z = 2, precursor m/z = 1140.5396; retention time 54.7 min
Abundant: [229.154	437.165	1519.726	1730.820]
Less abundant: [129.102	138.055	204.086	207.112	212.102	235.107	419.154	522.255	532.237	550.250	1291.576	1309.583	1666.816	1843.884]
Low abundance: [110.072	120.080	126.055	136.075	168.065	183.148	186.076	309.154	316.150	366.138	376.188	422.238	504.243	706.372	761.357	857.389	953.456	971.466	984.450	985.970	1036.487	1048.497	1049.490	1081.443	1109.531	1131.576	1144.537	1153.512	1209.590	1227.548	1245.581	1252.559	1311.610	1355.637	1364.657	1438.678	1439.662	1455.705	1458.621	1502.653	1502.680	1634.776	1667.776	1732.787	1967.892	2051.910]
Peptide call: SFSDIPNPIGSENSEKTTM(+15.99)PL
Confidence: 99%
Close rivals: none
Mods: oxidation on M19 | Precursor mass error: +0.8 ppm | Backbone bonds with an ion: 10 of 20 | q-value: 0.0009 | Species: Bos taurus | Order not shown by the fragments: S1-F2, S3-D4, P6-N7, P8-I9, S11-E12, N13-E15, K16-T18, P20-L21
Matched peaks: 120.08: Imm-F; 207.11: a2; 212.10: internal PN; 229.15: y2; 235.11: b2; 309.15: internal PNP; 316.15: internal SDI; 376.19: y3; 419.15: b4-H2O; 422.24: internal IPNP; 437.17: b4; 522.26: a5; 532.24: b5-H2O; 550.25: b5; 706.37: y6; 761.36: b7; 857.39: y16-NH3^2; 953.46: b9-H2O; 971.47: b9; 1036.49: y9; 1227.55: b12-NH3; 1245.58: y12-CH4SO; 1252.56: y11; 1291.58: y12-H2O; 1309.58: y12; 1502.68: y14-NH3; 1519.73: y14; 1666.82: y16-CH4SO; 1730.82: y16; 1843.88: y17; 2051.91: b19

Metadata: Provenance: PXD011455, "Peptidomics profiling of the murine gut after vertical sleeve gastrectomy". Organism of origin: Mus musculus. The sample: extract: 80% acetonitrile supernatant, HLB solid phase extraction, reduced and alkylated peptides. The samples were not digested with a protease. Analysis was carried out on Q Exactive.